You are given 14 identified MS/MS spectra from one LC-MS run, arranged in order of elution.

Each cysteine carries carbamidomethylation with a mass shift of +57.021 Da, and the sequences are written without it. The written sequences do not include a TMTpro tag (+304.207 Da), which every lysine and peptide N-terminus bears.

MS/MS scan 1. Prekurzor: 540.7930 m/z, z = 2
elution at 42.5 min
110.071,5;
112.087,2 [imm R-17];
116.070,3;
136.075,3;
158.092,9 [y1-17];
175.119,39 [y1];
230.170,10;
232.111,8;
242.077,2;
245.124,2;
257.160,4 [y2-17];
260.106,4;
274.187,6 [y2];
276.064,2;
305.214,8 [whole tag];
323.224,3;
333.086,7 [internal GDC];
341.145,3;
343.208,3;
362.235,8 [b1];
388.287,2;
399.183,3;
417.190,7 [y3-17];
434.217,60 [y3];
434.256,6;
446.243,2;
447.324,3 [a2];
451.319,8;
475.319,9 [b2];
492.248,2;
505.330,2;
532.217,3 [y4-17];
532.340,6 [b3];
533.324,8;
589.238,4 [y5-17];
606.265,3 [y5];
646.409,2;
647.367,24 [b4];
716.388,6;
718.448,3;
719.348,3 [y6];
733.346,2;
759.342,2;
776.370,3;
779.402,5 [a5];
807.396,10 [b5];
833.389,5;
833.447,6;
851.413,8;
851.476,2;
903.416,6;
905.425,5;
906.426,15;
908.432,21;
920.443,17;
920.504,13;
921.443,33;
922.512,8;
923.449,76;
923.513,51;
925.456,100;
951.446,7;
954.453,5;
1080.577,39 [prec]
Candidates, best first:
1) GIGDCVR - 0.99
Chemical formula: C38[13C]7H78N12[15N]2O14S; Monoisotopic mass: 1079.5718 Da; Intensity explained: 35%; Bonds covered: 6 of 6; Protein: Tricarboxylate transport protein, mitochondrial (Slc25a1, Q8JZU2); Protein positions: 66-72; Taxon: Mus musculus

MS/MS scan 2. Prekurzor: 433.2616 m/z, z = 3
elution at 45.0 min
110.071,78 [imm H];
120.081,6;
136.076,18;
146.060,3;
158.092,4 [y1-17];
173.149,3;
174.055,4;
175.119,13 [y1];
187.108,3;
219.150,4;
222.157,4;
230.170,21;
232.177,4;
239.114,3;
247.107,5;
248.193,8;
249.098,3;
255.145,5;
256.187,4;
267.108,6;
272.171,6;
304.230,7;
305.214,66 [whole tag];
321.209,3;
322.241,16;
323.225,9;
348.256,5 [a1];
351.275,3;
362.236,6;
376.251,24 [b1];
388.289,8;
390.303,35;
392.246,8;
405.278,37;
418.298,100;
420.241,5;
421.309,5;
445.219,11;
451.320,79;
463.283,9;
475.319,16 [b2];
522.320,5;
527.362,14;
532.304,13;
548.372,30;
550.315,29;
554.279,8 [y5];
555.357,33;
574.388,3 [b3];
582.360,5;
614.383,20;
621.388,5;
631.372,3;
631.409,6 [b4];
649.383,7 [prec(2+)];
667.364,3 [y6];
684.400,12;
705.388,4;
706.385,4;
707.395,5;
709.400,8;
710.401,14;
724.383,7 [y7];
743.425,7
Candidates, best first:
1) AVVGLGNHAR - 0.95
Chemical formula: C50[13C]7H97N17[15N]2O15; Monoisotopic mass: 1296.7587 Da; Intensity explained: 27%; Bonds covered: 6 of 9; Protein: FMR1-interacting protein NUFIP1 (Nufip1, Q9QXX8); Protein positions: 299-308; Taxon: Mus musculus

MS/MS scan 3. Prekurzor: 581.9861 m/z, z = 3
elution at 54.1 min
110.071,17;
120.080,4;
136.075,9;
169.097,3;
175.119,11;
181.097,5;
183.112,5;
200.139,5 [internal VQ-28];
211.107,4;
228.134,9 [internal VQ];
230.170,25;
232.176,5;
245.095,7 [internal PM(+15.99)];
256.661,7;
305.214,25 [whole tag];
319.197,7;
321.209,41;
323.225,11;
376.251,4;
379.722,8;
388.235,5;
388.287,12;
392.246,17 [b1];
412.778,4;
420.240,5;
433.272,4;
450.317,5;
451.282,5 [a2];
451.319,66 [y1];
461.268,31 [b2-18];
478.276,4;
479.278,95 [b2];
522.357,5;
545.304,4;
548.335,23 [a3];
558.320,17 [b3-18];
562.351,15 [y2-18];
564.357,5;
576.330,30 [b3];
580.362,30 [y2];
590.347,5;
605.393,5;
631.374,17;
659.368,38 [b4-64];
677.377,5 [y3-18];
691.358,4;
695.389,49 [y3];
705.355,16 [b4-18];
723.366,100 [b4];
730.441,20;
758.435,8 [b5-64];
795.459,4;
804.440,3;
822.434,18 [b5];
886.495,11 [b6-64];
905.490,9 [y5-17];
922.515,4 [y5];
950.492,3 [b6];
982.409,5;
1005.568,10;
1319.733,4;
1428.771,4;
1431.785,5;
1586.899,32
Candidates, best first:
1) SSPM(+15.99)VQVDEK - 0.99
Chemical formula: C62[13C]14H128N14[15N]4O25S; Monoisotopic mass: 1742.9370 Da; Intensity explained: 65%; Bonds covered: 9 of 9; Protein: La-related protein 4 (Larp4, Q8BWW4); Protein positions: 175-184; Taxon: Mus musculus

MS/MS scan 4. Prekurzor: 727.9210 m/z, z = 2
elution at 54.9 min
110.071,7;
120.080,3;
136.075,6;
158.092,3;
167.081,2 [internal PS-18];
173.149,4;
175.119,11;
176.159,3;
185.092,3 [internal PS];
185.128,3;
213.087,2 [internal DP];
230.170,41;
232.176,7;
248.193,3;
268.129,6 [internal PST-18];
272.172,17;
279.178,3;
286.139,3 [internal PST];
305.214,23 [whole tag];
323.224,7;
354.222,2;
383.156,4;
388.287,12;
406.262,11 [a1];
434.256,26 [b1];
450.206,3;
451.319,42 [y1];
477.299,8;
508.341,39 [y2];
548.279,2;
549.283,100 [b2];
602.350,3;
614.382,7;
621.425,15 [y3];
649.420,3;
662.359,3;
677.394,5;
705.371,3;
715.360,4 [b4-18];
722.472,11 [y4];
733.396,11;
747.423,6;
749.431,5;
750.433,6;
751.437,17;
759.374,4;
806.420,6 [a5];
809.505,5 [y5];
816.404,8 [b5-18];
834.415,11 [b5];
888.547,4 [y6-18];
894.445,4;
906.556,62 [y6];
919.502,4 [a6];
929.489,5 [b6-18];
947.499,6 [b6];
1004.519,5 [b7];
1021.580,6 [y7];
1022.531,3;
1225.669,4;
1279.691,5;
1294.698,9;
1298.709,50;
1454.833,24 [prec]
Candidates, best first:
1) EDPSTLGK - 0.99
Chemical formula: C51[13C]14H109N11[15N]4O21; Monoisotopic mass: 1453.8274 Da; Intensity explained: 59%; Bonds covered: 7 of 7; Protein: Proliferation marker protein Ki-67 (Mki67, E9PVX6); Protein positions: 2209-2216; Taxon: Mus musculus

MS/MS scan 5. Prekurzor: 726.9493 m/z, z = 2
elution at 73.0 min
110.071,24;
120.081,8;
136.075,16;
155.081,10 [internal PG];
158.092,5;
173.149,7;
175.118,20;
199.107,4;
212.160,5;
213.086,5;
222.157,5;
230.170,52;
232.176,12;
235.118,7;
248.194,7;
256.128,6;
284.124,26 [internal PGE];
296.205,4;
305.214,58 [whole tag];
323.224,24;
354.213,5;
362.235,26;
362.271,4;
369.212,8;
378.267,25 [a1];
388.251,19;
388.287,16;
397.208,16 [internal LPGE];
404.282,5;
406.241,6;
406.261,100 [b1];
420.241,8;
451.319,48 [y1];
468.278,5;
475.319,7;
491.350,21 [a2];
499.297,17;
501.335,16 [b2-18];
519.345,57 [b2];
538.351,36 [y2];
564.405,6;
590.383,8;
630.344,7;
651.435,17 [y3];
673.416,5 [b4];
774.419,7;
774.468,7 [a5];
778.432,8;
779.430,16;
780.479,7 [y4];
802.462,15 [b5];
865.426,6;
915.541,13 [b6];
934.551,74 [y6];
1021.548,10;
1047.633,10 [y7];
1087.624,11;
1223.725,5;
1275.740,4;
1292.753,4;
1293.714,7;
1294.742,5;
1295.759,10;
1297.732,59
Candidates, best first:
1) TLPGELSK - 0.99
Chemical formula: C53[13C]14H115N11[15N]4O19; Monoisotopic mass: 1451.8845 Da; Intensity explained: 52%; Bonds covered: 6 of 7; Protein: 28S rRNA (cytosine-C(5))-methyltransferase (Nop2, Q922K7); Protein positions: 73-80; Taxon: Mus musculus

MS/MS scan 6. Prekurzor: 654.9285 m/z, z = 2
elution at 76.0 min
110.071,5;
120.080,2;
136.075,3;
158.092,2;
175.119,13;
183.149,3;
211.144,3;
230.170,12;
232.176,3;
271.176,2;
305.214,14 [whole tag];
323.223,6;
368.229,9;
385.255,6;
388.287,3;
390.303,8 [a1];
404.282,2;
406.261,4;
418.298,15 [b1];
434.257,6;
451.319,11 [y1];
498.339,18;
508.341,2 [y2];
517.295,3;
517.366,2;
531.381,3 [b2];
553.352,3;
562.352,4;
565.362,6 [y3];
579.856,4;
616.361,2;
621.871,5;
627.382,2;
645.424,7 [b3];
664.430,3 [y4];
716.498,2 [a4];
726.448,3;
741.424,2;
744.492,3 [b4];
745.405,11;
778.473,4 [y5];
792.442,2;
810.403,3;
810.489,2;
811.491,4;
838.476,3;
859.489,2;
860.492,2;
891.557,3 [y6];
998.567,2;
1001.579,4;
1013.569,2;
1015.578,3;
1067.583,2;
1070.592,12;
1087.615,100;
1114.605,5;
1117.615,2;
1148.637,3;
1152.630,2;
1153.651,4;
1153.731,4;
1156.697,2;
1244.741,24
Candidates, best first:
1) IINVGGK - 0.99
Chemical formula: C47[13C]14H107N11[15N]4O15; Monoisotopic mass: 1307.8422 Da; Intensity explained: 19%; Bonds covered: 6 of 6; Protein: Ras-related protein Rab-4A (Rab4a, P56371); Protein positions: 54-60; Taxon: Mus musculus

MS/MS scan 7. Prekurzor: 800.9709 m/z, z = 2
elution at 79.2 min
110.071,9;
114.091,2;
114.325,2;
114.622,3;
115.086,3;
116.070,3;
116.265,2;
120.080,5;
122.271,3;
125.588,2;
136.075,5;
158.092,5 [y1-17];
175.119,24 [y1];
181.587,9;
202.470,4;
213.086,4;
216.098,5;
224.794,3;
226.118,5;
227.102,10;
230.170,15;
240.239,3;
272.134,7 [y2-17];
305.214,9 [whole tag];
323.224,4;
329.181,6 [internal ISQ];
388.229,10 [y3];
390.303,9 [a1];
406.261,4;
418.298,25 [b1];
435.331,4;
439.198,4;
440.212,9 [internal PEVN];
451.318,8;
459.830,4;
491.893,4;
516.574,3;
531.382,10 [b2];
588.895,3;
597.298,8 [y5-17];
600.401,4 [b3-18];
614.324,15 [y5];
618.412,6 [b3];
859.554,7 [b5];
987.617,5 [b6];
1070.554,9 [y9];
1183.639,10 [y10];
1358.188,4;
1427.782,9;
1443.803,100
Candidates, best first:
1) LISQIQPEVNR - 0.99
Chemical formula: C64[13C]7H122N18[15N]2O21; Monoisotopic mass: 1599.9269 Da; Intensity explained: 42%; Bonds covered: 7 of 10; Protein: Lymphocyte-specific helicase (Hells, Q60848); Protein positions: 514-524; Taxon: Mus musculus

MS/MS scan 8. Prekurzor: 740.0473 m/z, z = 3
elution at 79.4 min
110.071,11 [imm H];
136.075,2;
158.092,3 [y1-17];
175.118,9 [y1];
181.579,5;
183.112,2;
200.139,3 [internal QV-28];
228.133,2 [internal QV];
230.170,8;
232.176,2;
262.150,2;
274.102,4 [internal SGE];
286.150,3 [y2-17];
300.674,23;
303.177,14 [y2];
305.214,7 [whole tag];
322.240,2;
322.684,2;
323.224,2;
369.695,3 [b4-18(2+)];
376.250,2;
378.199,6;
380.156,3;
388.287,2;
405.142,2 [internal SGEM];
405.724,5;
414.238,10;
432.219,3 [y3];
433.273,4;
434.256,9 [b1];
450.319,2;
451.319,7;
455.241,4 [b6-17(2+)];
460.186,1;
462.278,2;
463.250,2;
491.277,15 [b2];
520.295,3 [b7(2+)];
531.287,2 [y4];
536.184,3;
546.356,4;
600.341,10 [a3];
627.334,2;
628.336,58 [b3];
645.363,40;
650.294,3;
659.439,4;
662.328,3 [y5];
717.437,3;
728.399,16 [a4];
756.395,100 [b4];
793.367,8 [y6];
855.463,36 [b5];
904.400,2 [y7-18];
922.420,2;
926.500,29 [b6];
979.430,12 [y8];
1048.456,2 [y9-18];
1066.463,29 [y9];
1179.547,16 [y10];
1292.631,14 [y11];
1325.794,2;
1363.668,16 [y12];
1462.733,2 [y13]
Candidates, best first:
1) EGHQVALLSGEMMVEQR - 0.99
Chemical formula: C87[13C]7H157N25[15N]2O30S2; Monoisotopic mass: 2217.1207 Da; Intensity explained: 74%; Bonds covered: 15 of 16

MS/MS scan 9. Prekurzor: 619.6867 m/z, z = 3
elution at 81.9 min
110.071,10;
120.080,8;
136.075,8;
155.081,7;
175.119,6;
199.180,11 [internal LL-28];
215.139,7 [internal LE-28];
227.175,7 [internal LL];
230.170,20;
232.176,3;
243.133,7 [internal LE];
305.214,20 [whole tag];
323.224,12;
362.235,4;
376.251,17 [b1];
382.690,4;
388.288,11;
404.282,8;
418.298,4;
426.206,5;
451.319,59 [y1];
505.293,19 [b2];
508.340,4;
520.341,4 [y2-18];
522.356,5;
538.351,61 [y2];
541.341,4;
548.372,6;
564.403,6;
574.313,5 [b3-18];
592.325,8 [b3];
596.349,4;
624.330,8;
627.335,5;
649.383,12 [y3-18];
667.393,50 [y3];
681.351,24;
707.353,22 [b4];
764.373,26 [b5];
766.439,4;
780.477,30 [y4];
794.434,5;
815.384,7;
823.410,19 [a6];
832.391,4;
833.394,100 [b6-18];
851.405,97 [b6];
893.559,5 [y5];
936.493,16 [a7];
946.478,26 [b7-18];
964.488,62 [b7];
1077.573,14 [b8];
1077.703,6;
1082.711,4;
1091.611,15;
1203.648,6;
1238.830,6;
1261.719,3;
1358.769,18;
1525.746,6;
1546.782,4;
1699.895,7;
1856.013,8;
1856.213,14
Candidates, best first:
1) AESDGSLLLESK - 0.99
Chemical formula: C68[13C]14H139N15[15N]4O28; Monoisotopic mass: 1856.0388 Da; Intensity explained: 71%; Bonds covered: 11 of 11

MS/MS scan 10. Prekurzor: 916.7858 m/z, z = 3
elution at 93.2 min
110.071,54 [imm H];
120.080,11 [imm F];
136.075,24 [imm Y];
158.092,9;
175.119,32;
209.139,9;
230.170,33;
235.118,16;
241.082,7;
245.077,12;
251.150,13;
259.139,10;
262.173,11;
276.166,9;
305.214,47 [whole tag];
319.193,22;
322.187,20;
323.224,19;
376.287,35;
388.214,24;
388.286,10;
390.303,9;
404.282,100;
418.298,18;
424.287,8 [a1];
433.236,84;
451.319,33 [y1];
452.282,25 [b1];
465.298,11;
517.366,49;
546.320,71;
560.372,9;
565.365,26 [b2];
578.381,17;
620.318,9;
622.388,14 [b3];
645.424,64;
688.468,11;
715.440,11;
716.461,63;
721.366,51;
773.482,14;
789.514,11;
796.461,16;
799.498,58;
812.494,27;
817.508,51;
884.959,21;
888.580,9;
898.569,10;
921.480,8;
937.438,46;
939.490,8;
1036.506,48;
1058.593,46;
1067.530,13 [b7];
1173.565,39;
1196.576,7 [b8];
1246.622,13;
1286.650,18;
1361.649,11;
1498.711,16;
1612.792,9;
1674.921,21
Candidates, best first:
1) FLGSNDEEM(+15.99)SYENNPHIK - 0.90
Chemical formula: C107[13C]14H184N26[15N]4O40S; Monoisotopic mass: 2747.3358 Da; Intensity explained: 16%; Bonds covered: 6 of 17; Protein: Collagen alpha-1(XI) chain (Col11a1, Q61245); Protein positions: 1732-1749; Taxon: Mus musculus

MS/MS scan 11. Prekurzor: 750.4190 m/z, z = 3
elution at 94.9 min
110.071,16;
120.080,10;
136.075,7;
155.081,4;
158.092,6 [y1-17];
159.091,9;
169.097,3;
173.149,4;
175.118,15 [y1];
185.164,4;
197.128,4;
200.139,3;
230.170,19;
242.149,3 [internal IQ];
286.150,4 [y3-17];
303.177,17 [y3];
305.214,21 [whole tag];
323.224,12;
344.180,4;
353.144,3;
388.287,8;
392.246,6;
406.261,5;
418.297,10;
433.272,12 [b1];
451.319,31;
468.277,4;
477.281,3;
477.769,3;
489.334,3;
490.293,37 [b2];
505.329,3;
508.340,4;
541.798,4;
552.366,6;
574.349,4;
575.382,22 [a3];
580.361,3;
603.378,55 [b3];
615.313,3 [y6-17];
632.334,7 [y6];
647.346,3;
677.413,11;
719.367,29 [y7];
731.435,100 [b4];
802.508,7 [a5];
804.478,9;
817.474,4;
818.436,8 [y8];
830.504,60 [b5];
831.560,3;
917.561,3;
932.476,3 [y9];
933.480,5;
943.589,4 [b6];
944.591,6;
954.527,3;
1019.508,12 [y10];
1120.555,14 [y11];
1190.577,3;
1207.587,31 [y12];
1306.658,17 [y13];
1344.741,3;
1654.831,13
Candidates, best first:
1) QGIQVLVSTSNVSSLEGAR - 0.99
Chemical formula: C89[13C]7H166N26[15N]2O33; Monoisotopic mass: 2248.2348 Da; Intensity explained: 65%; Bonds covered: 15 of 18; Protein: Fatty acid synthase (Fasn, P19096); Protein positions: 1928-1946; Taxon: Mus musculus

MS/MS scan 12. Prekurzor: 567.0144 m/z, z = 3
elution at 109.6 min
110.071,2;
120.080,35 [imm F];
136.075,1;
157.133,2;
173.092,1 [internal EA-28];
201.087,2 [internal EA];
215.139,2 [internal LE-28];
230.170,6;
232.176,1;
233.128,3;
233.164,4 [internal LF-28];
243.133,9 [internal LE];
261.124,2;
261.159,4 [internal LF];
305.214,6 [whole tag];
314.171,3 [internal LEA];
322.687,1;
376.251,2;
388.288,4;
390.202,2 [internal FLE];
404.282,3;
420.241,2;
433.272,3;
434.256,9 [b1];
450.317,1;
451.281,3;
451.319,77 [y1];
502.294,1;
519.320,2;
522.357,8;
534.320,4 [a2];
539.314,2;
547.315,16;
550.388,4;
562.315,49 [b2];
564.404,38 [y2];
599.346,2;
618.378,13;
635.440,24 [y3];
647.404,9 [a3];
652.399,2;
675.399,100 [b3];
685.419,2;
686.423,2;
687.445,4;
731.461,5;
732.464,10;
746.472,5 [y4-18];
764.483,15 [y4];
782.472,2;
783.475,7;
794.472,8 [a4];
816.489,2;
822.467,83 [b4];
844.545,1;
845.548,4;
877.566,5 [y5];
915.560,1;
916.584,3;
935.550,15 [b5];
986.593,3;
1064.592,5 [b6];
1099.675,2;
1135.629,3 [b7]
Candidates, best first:
1) EQLFLEALK - 0.99
Chemical formula: C67[13C]14H133N13[15N]4O21; Monoisotopic mass: 1698.0213 Da; Intensity explained: 79%; Bonds covered: 8 of 8; Protein: IgG receptor FcRn large subunit p51 (Fcgrt, Q61559); Protein positions: 93-101; Taxon: Mus musculus
Probably co-isolated: VVDLLAPYAK/3 at m/z 566.35, with 522.357 y2, 618.378 b3, 685.419 y3, 731.461 b4, 782.472 y4, 844.545 b5

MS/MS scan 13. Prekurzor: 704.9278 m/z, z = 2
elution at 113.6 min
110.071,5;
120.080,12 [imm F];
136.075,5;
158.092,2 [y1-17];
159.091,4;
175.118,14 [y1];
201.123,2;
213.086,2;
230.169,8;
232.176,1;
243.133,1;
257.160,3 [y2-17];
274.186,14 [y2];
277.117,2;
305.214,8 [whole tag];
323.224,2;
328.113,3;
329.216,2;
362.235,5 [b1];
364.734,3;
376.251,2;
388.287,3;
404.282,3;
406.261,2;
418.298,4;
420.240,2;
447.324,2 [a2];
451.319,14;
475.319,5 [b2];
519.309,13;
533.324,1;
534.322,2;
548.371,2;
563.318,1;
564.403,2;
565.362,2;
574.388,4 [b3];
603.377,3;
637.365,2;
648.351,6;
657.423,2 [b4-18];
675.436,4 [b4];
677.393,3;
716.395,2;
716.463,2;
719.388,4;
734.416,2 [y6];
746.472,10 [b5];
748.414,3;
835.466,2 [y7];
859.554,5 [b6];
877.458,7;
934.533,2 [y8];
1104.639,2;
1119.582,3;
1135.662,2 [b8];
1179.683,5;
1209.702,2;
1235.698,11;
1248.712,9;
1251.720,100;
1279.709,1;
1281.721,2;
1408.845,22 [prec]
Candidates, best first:
1) GLVTALFEVR - 0.99
Chemical formula: C59[13C]7H110N14[15N]2O17; Monoisotopic mass: 1407.8410 Da; Intensity explained: 32%; Bonds covered: 8 of 9

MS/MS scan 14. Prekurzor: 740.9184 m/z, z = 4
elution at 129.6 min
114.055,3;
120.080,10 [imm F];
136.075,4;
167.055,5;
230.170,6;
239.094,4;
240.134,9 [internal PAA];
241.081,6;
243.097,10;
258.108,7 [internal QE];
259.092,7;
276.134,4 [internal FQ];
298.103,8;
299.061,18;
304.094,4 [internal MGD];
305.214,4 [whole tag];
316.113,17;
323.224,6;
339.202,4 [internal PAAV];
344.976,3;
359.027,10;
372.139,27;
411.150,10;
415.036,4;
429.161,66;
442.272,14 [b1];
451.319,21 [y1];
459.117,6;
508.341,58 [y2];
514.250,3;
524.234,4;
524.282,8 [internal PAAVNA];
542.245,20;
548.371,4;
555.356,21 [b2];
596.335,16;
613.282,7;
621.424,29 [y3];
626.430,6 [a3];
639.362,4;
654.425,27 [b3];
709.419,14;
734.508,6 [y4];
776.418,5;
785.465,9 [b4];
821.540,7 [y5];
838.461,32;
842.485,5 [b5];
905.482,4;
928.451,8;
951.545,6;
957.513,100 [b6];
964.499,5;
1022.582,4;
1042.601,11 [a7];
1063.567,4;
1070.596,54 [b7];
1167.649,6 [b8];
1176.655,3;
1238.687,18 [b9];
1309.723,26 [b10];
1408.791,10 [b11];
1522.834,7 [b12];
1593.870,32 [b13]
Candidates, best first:
1) HLVMGDIPAAVNAFQEAASLLGK - 0.99
Chemical formula: C121[13C]14H220N30[15N]4O37S; Monoisotopic mass: 2959.6450 Da; Intensity explained: 58%; Bonds covered: 18 of 22; Protein: Nuclear autoantigenic sperm protein (Nasp, Q99MD9); Protein positions: 53-75; Taxon: Mus musculus

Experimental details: organism=Mus musculus. Conditions of this sample: material: chondrocytes; extract: total protein (unenriched); fraction: 09. Protease used: trypsin. Run on Orbitrap Fusion Lumos.